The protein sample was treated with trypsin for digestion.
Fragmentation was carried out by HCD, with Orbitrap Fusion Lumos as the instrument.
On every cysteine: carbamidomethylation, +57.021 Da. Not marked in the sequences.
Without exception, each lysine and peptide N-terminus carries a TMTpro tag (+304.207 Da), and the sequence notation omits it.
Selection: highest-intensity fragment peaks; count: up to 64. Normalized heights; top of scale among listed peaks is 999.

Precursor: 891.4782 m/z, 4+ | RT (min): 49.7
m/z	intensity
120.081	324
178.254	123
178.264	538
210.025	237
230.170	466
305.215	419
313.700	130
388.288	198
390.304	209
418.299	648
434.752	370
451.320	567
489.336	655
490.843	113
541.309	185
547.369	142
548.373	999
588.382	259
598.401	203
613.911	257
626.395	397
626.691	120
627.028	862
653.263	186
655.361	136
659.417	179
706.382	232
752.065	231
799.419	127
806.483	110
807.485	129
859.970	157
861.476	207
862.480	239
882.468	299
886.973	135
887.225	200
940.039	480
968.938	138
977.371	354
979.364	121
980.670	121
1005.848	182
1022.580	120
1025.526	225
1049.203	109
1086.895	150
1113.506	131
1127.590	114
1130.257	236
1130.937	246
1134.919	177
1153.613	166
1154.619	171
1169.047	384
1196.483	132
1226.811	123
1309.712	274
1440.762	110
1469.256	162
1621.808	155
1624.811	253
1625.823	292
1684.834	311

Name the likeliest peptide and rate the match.
LAHGGQVNLDMEDHRDEDFVKPK
Match probability: 99%

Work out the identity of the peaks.
immonium F 120.081; whole tag 305.215; b3++ 313.700; a1 390.304; b1 418.299; b6++ 434.752; y1 451.320; b2 489.336; y3++ 490.843; b8++ 541.309; y2 548.373; a3 598.401; y5++ 613.911; b3 626.395; y10+++ 627.028; b10++ 655.361; y13+++ 752.065; prec-H2O++++ 886.973; prec-NH3++++ 887.225; y10++ 940.039; y3 980.670; b21+++ 1005.848; y21+++ 1025.526; y22+++ 1049.203; y13++ 1127.590; b18++ 1169.047; y5 1226.811; b10 1309.712; b11 1440.762; y20++ 1469.256; b13 1684.834

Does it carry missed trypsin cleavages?
Uncut after R15; total 1.

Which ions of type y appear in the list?
y1, y2, y3, y5, y10, y13, y20, y21 and y22.